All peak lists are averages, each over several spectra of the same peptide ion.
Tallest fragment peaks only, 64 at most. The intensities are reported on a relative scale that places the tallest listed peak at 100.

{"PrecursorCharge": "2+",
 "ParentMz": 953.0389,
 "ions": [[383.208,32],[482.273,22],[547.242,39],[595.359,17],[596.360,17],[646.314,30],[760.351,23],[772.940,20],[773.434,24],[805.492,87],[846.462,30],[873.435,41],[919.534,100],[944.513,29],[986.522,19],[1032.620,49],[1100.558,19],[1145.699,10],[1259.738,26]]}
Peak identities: 383.21 (y3); 482.27 (y4); 595.36 (y5); 805.49 (y7); 919.53 (y8); 1032.62 (y9); 1145.70 (y10); 1259.74 (y11); 772.94 (y14^2); 846.46 (y15^2); 547.24 (b6); 646.31 (b7); 760.35 (b8); 873.44 (b9); 986.52 (b10); 1100.56 (b11); 944.51 (precursor-NH3^2); 773.43 (y14^2+i)
Plausible peptides:
* AAAFGEVNLLNPILVHAR: 0.99
Mods: none
Formula: C87H141N25O23
Matched intensity: 97%
Bond coverage: 11 of 17

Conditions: The sample material stems from Zea mays. The technique used to fragment the peptides was CID.